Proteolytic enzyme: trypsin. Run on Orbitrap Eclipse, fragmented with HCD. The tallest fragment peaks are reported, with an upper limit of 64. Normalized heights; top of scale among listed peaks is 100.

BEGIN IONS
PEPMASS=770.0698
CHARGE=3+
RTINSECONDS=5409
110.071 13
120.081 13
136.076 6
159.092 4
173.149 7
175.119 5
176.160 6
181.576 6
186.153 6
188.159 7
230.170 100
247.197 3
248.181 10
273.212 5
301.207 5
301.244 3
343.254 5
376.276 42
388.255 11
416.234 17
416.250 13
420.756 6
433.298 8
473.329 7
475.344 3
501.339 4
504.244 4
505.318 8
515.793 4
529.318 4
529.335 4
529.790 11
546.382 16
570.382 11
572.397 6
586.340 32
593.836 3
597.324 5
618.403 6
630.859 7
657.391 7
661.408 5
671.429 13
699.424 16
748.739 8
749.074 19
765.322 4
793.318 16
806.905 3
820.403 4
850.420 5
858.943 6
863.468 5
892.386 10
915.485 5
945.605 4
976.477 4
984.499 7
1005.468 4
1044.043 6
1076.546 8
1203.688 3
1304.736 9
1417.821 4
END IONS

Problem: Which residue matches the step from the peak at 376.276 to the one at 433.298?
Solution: Gap 57.022: glycine (G), residue mass 57.021.

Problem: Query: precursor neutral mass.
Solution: Applying (m/z − 1.00728) × 3 yields 2307.188 Da.

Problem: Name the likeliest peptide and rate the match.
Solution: (tmt)-WIGAM(ox)EDQLRSDDLGK(tmt)
Posterior probability: 0.99
Could also be: nothing close

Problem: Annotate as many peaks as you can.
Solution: 376.28 is y1, 433.30 is y2, 546.38 is y3, 661.41 is y4, 863.47 is y6, 630.86 is y9²⁺, 416.25 is b1, 529.34 is b2, 657.39 is b4, 984.50 is b7-CH4SO, 388.26 is a1, 501.34 is a2, 748.74 is parent-CH4SO³⁺, 159.09 is imm W, 230.17 is intact tag, 749.07 is parent-CH4SO³⁺ iso1
Another precursor seems to contribute: (tmt)-GGC(cam)C(cam)EVITEEASAALRK(tmt) (3+), giving 504.24 is b3, 793.32 is b5, 892.39 is b6, 945.61 is y7, 1005.47 is b7, 1203.69 is y9, 1304.74 is y10, 1417.82 is y11